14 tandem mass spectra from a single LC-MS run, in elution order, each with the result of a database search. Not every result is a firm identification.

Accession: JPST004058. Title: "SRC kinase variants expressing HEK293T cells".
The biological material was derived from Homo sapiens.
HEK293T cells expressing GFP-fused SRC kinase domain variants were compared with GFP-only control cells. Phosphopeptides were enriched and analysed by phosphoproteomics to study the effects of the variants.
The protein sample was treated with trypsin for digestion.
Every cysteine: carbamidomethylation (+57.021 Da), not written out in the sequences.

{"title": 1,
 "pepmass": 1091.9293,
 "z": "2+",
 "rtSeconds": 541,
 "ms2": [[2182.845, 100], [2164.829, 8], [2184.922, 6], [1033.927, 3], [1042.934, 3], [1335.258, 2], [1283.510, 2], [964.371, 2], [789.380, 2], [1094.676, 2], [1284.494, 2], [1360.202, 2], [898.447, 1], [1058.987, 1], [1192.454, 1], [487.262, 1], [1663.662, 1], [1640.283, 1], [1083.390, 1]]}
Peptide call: SSGNSSSSGSGSGS(+79.97)TSAGSSSPGAR
Probability correct: 0.10
Alternatives: SSGNSSSSGSGSGSTS(+79.97)AGSSSPGAR (0.10); SSGNSSSSGSGS(+79.97)GSTSAGSSSPGAR (0.10); SSGNSSSSGS(+79.97)GSGSTSAGSSSPGAR (0.05)
Peaks accounted for (first sequence):
- y5, 487.26
- y9, 789.38
- b12-H2O, 964.37
- precursor-H3PO4^2+, 1042.93
- y19, 1663.66
- precursor, 2182.85

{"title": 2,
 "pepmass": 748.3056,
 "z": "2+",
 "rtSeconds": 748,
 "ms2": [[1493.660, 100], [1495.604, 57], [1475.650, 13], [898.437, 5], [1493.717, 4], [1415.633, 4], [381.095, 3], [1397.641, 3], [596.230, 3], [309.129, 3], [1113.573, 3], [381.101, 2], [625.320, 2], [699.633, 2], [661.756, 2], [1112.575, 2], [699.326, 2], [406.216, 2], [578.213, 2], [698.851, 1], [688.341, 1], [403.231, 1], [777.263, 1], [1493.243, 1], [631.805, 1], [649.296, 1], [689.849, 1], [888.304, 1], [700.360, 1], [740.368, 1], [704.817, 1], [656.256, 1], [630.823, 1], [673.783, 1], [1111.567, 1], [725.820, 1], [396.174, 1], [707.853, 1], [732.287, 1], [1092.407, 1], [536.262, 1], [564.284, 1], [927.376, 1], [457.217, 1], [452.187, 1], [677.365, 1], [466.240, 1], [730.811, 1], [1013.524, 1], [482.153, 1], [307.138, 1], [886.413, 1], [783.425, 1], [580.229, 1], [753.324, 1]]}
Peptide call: KYNPSEEEY(+79.97)EK
Probability correct: 0.55
Peaks accounted for:
- b3, 406.22
- precursor-H3PO4^2+, 699.33
- y5, 777.26
- y6-H2O, 888.30
- precursor, 1495.60

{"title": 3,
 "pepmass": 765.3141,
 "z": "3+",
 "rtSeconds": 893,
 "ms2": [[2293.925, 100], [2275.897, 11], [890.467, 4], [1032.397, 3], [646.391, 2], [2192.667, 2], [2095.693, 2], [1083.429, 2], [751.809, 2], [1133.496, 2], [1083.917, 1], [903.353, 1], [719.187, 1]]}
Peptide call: KEEEEEEEEY(+79.97)DEGSNLKK
Probability correct: 0.90
PTMs: phosphorylation on Y10 | Calculated mass: 2292.9159 Da | Explained intensity: 87% | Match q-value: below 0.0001 | Organism: Homo sapiens
Peaks accounted for:
- y6, 646.39
- y12-H2O^2+, 751.81
- y8, 890.47
- b7, 903.35
- b8, 1032.40
- y17^2+, 1083.43
- y9, 1133.50
- precursor, 2293.93

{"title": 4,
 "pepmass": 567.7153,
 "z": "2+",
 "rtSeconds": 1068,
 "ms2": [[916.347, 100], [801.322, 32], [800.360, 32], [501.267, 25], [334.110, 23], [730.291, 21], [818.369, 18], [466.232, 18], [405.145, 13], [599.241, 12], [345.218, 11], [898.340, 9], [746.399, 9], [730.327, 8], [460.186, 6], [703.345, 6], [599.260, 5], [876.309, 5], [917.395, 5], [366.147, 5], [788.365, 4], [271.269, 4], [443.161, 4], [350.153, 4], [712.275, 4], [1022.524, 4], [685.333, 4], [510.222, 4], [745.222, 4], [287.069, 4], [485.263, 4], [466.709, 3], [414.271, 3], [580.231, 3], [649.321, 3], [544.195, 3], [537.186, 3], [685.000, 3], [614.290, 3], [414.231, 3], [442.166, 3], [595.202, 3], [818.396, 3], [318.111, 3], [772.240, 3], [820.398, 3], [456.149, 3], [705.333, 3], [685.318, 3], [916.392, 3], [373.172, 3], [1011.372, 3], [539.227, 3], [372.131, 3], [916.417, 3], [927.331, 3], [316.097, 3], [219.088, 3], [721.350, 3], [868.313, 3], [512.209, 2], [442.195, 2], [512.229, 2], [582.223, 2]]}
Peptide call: SMDAMSS(+79.97)PTK
Probability correct: 0.95
PTMs: phosphorylation on S7 | Calculated mass: 1133.4134 Da | Explained intensity: 58% | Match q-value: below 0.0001 | Organism: Homo sapiens
Peaks accounted for:
- b3-H2O, 316.10
- MDA internal, 318.11
- b3, 334.11
- y3, 345.22
- b4, 405.15
- y4-H3PO4, 414.23
- y5-H3PO4, 501.27
- y4, 512.21
- y5-NH3, 582.22
- y5, 599.24
- y7-H3PO4, 703.35
- y6-H2O, 712.28
- y6, 730.29
- y7, 801.32
- y8-H3PO4, 818.37
- y8-H2O, 898.34
- y8, 916.35

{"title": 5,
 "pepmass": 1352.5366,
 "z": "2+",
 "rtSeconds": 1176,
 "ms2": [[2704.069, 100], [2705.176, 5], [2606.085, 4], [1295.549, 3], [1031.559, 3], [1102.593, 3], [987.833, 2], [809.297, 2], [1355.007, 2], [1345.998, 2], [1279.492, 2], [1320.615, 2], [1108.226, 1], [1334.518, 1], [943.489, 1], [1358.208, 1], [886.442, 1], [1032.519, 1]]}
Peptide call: MAEESSSSSS(+79.97)SSS(+79.97)PTAATSQQQQLK
Probability correct: 0.10
Alternatives: MAEESSSSSSSS(+79.97)S(+79.97)PTAATSQQQQLK (0.10); MAEESSSSS(+79.97)SSSS(+79.97)PTAATSQQQQLK (0.05); MAEESSSSSSS(+79.97)SS(+79.97)PTAATSQQQQLK (0.05)
Peaks accounted for (first sequence):
- b8, 809.30
- y8-NH3, 943.49
- y9, 1031.56
- y10, 1102.59
- precursor, 2704.07

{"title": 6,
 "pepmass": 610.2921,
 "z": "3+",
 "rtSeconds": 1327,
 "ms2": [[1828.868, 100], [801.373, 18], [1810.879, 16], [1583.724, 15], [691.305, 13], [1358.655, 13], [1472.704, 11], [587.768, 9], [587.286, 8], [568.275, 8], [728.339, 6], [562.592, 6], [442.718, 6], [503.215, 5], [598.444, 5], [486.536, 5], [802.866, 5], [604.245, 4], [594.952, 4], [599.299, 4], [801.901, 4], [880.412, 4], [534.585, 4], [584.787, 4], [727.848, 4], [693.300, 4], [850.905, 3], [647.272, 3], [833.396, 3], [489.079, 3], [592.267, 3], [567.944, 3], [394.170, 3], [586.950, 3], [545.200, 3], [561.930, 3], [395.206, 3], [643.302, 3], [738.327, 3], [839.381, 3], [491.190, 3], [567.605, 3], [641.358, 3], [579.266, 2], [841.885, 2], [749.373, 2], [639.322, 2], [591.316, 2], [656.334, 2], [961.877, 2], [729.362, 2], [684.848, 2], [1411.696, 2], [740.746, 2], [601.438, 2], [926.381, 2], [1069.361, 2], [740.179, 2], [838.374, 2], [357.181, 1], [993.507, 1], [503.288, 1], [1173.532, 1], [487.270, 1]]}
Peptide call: AGVENGKPTHFTVY(+79.97)TK
Probability correct: 0.99
PTMs: phosphorylation on Y14 | Calculated mass: 1827.8557 Da | Explained intensity: 56% | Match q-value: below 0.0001 | Organism: Homo sapiens
Peaks accounted for:
- b4, 357.18
- y3, 491.19
- y13^3+, 534.59
- TVY(+79.97)T internal, 545.20
- y14^3+, 567.61
- y14^3+ 13C, 567.94
- b7, 656.33
- y5, 691.31
- y12-H2O^2+, 727.85
- y12-NH3^2+, 728.34
- y13^2+, 801.37
- y6, 838.37
- b15^2+, 841.89
- y14^2+, 850.91
- y9, 1173.53
- y11, 1358.66
- y12, 1472.70
- y13-H2O, 1583.72
- precursor, 1828.87

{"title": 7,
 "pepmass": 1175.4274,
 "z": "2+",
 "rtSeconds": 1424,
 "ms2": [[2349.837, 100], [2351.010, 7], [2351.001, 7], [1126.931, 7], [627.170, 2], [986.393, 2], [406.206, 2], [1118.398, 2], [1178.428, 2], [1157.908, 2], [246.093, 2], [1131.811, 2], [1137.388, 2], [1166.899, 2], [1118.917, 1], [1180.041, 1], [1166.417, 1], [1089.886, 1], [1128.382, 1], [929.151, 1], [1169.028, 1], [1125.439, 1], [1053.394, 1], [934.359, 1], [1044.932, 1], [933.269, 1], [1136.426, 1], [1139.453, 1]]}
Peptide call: NMGGPYGGGNYGPGGSGGS(+79.97)GGY(+79.97)GGR
Probability correct: 0.20
Alternatives: NMGGPYGGGNYGPGGS(+79.97)GGSGGY(+79.97)GGR (0.15); NMGGPYGGGNYGPGGS(+79.97)GGS(+79.97)GGYGGR (0.05)
Peaks accounted for (first sequence):
- b2, 246.09
- y24^2+, 1118.40
- b12, 1125.44
- precursor-H2O^2+, 1166.42
- precursor-NH3^2+, 1166.90
- precursor, 2349.84

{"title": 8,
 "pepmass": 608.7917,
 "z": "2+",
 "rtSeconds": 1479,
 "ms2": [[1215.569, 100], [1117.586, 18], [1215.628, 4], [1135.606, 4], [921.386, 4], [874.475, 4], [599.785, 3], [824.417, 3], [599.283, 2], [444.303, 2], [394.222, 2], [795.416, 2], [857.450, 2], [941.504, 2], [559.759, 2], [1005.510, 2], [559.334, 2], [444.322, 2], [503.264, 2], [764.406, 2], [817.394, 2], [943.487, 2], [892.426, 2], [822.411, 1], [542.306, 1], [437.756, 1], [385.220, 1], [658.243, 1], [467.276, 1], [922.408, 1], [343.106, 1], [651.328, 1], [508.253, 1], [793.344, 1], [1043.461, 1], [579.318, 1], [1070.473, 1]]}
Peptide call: VY(+79.97)SLDDIRR
Probability correct: 0.90
PTMs: phosphorylation on Y2 | Calculated mass: 1215.5649 Da | Explained intensity: 11% | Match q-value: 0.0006 | Organism: Homo sapiens
Peaks accounted for:
- b2, 343.11
- y6-H2O^2+, 385.22
- y6^2+, 394.22
- y3, 444.30
- y4-NH3, 542.31
- y4, 559.33
- precursor-H2O^2+, 599.79
- b5, 658.24
- y7-NH3, 857.45
- y7, 874.48

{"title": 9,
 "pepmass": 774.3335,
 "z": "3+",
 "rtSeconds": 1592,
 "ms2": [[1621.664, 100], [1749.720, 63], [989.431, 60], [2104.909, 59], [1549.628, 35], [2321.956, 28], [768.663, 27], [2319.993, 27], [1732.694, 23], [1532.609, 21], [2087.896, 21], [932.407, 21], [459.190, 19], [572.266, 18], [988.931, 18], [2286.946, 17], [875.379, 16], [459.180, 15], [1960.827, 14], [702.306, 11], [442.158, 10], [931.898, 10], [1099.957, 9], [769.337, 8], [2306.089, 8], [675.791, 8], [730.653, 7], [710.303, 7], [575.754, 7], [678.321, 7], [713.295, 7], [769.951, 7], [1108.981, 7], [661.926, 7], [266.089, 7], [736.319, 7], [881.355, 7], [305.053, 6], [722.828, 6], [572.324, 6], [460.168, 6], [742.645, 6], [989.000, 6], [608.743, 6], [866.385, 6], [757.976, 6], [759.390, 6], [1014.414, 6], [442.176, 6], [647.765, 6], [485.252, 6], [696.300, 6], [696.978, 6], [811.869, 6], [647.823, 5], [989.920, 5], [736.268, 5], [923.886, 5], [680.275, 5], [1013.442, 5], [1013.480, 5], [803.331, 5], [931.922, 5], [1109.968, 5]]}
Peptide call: DTQNLQAQEEEREFY(+79.97)NAR
Probability correct: 0.90
PTMs: phosphorylation on Y15 | Calculated mass: 2319.9757 Da | Explained intensity: 47% | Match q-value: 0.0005 | Organism: Homo sapiens
Peaks accounted for:
- b4-NH3, 442.16
- b4, 459.18
- b5, 572.27
- y16^3+, 702.31
- precursor-NH3^3+, 768.66
- y14^2+, 931.90
- y14^2+ 13C, 932.41
- y15^2+, 988.93
- y11-H2O, 1532.61
- y12, 1621.66
- y13-NH3, 1732.69
- y13, 1749.72
- y16-NH3, 2087.90
- y16, 2104.91

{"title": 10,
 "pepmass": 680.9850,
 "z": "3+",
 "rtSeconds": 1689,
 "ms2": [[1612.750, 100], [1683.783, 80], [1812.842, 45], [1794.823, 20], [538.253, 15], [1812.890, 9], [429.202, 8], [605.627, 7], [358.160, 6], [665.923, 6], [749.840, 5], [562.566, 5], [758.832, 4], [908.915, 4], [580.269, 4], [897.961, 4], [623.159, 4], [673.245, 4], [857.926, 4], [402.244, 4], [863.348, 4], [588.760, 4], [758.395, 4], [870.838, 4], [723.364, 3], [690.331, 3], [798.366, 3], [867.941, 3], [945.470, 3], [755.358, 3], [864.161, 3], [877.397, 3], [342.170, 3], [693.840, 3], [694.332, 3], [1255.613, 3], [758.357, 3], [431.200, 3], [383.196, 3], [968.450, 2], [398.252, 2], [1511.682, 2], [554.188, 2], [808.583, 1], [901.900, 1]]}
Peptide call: DLEAPEVQESY(+79.97)RQQLR
Probability correct: 0.85
Alternatives: DLEAPEVQES(+79.97)YRQQLR (0.05)
PTMs: phosphorylation on Y11 | Calculated mass: 2039.9313 Da | Explained intensity: 69% | Organism: Homo sapiens
Peaks accounted for (first sequence):
- b3, 358.16
- y3-H2O, 398.25
- b4, 429.20
- y8^2+, 580.27
- y10^2+, 693.84
- y11-NH3^2+, 749.84
- y11^2+, 758.36
- y12-NH3^2+, 798.37
- b14^2+, 877.40
- y12, 1612.75
- y13, 1683.78
- y14-H2O, 1794.82
- y14, 1812.84

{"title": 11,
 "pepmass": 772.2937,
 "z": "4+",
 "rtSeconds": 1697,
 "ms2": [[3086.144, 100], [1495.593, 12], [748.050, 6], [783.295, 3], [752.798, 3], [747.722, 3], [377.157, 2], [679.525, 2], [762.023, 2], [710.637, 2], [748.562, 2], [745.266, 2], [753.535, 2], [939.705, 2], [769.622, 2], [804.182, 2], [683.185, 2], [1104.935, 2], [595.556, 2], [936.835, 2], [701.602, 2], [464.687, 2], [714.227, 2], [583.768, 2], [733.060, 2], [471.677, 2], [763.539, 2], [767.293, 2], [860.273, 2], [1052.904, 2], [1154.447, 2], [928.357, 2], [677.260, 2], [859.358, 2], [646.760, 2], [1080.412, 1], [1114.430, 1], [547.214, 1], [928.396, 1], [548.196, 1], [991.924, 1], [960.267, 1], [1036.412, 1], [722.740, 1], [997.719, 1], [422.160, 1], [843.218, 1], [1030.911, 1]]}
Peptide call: CRDDSFFGETSHNYHKFDS(+79.97)EY(+79.97)ER
Probability correct: 0.45
Peaks accounted for:
- b7^2+, 464.69
- y12^3+, 595.56
- y5-H3PO4, 745.27
- b7, 928.36
- y16-H3PO4^2+, 1030.91
- b9, 1114.43
- precursor, 3086.14

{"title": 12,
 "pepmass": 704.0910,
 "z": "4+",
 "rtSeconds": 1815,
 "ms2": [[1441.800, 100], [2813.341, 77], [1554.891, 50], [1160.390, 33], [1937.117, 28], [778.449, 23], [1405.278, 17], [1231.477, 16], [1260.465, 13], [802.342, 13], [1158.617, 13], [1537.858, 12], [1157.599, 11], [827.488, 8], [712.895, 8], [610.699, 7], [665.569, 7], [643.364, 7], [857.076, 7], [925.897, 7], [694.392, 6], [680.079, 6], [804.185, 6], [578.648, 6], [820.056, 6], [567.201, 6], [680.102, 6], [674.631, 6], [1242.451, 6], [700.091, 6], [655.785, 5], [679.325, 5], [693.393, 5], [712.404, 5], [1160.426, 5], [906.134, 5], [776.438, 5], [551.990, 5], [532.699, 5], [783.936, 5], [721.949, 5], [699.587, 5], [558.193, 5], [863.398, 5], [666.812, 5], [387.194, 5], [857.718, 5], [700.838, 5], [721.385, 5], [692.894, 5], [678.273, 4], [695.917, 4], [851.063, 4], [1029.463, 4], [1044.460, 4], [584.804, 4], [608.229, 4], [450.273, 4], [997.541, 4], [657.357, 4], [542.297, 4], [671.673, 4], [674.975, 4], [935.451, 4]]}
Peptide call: VKETTY(+79.97)Y(+79.97)DVLGVKPNATQEELKK
Probability correct: 0.90
PTMs: phosphorylation on Y6 and phosphorylation on Y7 | Calculated mass: 2812.3337 Da | Explained intensity: 54% | Organism: Homo sapiens
Peaks accounted for:
- y15^3+, 551.99
- y11^2+, 643.36
- b10-NH3^2+, 678.27
- y22^4+, 679.33
- y12^2+, 692.89
- y12^2+ 13C, 693.39
- precursor-H2O^4+, 699.59
- y13-H2O^2+, 712.40
- y13-NH3^2+, 712.90
- b6, 802.34
- y15^2+, 827.49
- b15-NH3^2+, 925.90
- y10, 1157.60
- b8, 1160.39
- b9-NH3, 1242.45
- y13, 1441.80
- y14-NH3, 1537.86
- y14, 1554.89
- precursor, 2813.34

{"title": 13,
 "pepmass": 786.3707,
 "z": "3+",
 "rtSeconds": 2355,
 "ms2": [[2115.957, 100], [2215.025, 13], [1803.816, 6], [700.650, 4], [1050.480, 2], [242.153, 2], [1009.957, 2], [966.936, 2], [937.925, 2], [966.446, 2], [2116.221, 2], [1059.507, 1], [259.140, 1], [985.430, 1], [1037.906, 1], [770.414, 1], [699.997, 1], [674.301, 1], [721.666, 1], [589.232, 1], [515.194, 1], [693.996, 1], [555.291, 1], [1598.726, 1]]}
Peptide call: AAVPSGASTGIY(+79.97)EALELRDNDK
Probability correct: 0.90
PTMs: phosphorylation on Y12 | Calculated mass: 2356.0948 Da | Explained intensity: 84% | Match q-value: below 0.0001 | Organism: Homo sapiens
Peaks accounted for:
- b3, 242.15
- TGIY(+79.97) internal, 515.19
- y16^2+, 937.93
- y17^2+, 966.45
- y18^2+, 1009.96
- y15, 1803.82
- y19, 2115.96
- y20, 2215.03

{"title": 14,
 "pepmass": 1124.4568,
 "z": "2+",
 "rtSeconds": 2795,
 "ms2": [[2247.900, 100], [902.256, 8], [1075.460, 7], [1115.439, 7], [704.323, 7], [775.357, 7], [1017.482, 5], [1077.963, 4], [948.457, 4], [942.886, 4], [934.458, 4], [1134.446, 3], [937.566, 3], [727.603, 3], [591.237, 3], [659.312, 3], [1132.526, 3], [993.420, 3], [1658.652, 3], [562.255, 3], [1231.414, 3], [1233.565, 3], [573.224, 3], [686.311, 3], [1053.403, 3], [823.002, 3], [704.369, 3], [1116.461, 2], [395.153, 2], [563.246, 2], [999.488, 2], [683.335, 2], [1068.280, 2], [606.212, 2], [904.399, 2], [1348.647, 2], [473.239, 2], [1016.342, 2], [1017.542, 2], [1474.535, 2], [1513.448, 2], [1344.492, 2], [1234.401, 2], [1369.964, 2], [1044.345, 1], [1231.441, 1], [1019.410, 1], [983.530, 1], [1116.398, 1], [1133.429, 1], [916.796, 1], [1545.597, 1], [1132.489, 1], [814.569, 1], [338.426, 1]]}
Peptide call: AAFDDAIAELDTLS(+79.97)EESY(+79.97)K
Probability correct: 0.70
Alternatives: AAFDDAIAELDTLS(+79.97)EES(+79.97)YK (0.20); AAFDDAIAELDTLSEES(+79.97)Y(+79.97)K (0.05)
Organism: Homo sapiens
Peaks accounted for (first sequence):
- a6, 563.25
- b6-H2O, 573.22
- b6, 591.24
- y4, 606.21
- b7-H2O, 686.31
- b7, 704.32
- b8, 775.36
- y6, 902.26
- b9, 904.40
- b10-H2O, 999.49
- b10, 1017.48
- y17^2+, 1053.40
- precursor-H3PO4^2+, 1075.46
- precursor-H2O^2+, 1115.44
- y8, 1116.40
- b11, 1132.53
- y9-H3PO4, 1133.43
- y9, 1231.41
- b12, 1233.57
- y10, 1344.49